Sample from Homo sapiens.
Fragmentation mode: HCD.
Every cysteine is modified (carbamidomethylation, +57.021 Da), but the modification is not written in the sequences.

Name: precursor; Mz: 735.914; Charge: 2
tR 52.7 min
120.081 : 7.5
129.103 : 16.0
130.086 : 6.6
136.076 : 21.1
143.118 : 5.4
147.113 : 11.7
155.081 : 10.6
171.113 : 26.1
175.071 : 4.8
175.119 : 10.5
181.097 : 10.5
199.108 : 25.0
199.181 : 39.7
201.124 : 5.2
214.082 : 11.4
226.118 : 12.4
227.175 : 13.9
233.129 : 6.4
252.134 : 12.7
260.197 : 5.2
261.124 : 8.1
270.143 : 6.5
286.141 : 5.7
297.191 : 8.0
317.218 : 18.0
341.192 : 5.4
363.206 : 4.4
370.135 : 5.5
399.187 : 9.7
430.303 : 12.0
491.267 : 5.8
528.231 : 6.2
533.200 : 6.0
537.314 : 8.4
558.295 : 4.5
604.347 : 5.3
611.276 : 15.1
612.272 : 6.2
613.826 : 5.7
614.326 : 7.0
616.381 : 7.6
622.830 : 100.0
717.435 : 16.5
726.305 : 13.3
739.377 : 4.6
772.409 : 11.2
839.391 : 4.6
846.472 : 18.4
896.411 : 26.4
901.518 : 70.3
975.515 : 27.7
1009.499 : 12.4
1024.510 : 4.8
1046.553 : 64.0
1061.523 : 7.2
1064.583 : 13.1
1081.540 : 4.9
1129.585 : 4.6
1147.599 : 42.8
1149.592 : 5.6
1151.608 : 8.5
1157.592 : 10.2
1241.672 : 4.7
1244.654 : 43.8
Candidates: {"ILPTAEETWLGLK": "moderate", "IIPTAEETWLGLK": "very low"}
Mass alone cannot separate the I and L versions.
Fragment assignments for the leading candidate: 622.830 y11^2+, 1046.553 y9, 1244.654 y11, 1147.599 y10, 199.181 a2, 975.515 y8, 171.113 internal LG, 199.108 internal PT, 846.472 y7, 317.218 y3, 717.435 y6, 129.103 y1-18, 227.175 b2, 252.134 internal PTA-18, 430.303 y4, 147.113 y1, 181.097 internal PT-18, 399.187 internal PTAE, 616.381 y5, 614.326 y11-18^2+ isotope, 130.086 y1-17, 270.143 internal PTA, 528.231 internal PTAEE, 613.826 y11-18^2+, 143.118 internal LG-28, 260.197 y2, 1129.585 y10-18